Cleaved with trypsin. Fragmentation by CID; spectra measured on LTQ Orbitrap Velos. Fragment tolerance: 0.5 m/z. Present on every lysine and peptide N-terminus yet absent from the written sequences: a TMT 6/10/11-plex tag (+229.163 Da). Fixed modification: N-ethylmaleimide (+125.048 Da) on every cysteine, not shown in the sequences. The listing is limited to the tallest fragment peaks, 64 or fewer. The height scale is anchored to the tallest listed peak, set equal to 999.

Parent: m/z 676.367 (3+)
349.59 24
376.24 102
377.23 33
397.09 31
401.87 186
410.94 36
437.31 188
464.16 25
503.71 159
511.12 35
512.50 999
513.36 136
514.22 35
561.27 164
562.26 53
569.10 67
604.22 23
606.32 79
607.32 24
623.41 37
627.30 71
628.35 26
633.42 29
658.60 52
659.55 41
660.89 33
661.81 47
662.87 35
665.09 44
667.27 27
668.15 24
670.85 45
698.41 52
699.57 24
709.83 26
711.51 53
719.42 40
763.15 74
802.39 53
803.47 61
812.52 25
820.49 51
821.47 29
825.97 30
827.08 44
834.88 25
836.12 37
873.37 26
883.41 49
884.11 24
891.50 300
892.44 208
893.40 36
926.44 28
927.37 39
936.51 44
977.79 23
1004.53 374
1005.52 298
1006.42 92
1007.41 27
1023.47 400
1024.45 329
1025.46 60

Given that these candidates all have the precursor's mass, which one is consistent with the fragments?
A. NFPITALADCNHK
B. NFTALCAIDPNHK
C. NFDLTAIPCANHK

Answer: C

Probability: 99%
Matched peaks: 512.50 is y6++, 1023.47 is y6, 1004.53 is b7, 1024.45 is y6 13C, 891.50 is b6, 1005.52 is b7 13C, 892.44 is b6 13C, 437.31 is b6-H2O++ or y9+++, 503.71 is y6-NH3++ or y6-H2O++, 513.36 is y2, 376.24 is y1, 606.32 is b3, 627.30 is y3, 711.51 is y10++, 802.39 is b5-H2O, 698.41 is y4, 820.49 is b5, 719.42 is b4, 514.22 is y2 13C, 377.23 is y1 13C, 821.47 is b5 13C, 926.44 is y5, 628.35 is y3 13C, 699.57 is y4 13C, 607.32 is b3 13C